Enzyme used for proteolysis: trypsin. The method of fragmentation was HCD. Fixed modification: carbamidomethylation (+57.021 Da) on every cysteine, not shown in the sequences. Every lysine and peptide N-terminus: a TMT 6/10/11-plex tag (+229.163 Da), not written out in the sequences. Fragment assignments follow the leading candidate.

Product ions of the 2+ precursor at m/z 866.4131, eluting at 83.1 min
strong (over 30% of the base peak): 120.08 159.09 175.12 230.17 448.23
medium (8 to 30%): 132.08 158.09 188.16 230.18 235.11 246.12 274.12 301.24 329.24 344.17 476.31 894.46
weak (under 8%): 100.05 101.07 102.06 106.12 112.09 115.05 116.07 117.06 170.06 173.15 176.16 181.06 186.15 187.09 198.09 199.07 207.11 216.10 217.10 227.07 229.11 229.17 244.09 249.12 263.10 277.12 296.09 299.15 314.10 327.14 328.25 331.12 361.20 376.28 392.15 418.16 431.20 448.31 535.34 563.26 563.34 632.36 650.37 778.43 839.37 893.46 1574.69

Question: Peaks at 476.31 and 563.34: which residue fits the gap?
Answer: Subtraction gives 87.03, which matches the residue mass of serine (S) (87.03).

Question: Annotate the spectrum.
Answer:
tag ion	230.17
y1	175.12
Imm-W	159.09
Imm-F	120.08
y3	448.23
a1	301.24
b1	329.24
y1-NH3	158.09
int(SW-CO)	246.12
int(FS)	235.11
b2	476.31
y2-NH3	344.17
int(SW)	274.12
b6	893.46
int(SQD)	331.12
y6	839.37
int(FE)	277.12
y4	563.26
b3	563.34
y2	361.20
int(SQ)	216.10
int(DFE)	392.15
int(QD)	244.09
int(FE-CO)	249.12
int(SSQD)	418.16
a2	448.31
int(FS-H2O)	217.10
Imm-Q	101.07
int(DF)	263.10
b4-H2O	632.36
b4	650.37
int(SQ-H2O)	198.09
Imm-R-NH3	112.09
Imm-E	102.06
int(FS-CO)	207.11
b5	778.43
a3	535.34
y3-NH3	431.20

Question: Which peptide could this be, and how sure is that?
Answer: VFSSQDFEDSWR
Chance of being right: 99%
Could also be: none in contention

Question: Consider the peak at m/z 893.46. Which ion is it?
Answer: Ion: b6. m/z: 893.46. Corresponds to the first 6 residues (VFSSQD), charge 1+.